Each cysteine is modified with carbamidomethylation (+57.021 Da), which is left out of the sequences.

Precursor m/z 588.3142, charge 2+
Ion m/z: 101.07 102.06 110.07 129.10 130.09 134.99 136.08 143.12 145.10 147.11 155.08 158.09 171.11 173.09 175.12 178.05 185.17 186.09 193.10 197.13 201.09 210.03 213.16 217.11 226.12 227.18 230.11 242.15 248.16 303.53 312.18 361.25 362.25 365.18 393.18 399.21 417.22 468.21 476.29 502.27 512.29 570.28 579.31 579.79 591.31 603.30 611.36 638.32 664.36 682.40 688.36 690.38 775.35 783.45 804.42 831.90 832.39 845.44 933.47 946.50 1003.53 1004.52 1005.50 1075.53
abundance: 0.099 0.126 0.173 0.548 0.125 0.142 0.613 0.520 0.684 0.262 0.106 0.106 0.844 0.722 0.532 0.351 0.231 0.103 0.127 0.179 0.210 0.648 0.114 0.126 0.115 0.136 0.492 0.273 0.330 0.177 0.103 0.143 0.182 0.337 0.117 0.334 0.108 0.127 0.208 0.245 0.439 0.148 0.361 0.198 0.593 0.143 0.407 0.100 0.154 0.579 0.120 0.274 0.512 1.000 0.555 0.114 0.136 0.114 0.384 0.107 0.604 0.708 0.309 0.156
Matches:
- TAGYTAVISHR: firm, 99%
Modifications: none; Molecular formula: C51H82N16O16; Monoisotopic mass: 1174.6095 Da; Mass error: +3.7 ppm
Fragment ions: 110.07 imm H; 136.08 imm Y; 143.12 int. AV-CO; 145.10 a2; 155.08 b2-H2O; 158.09 y1-NH3; 171.11 int. AV; 173.09 b2; 175.12 y1; 185.17 int. VI-CO; 213.16 int. VI; 230.11 b3; 312.18 y2; 365.18 a4; 393.18 b4; 399.21 y3; 502.27 y9^2; 512.29 y4; 579.31 precursor-H2O^2; 579.79 precursor-NH3^2; 611.36 y5; 682.40 y6; 783.45 y7; 1003.53 y9

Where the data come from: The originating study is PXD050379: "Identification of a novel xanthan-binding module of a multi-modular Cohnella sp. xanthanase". The sample comes from Cohnella sp. Sample details: strain: 56 VKM B-36720; genome: JAZDQE000000000; material: culture supernatant (secretome); extract: in-gel tryptic digest. Protein digestion was performed with trypsin. Instrument = Q Exactive HF; fragmentation = HCD.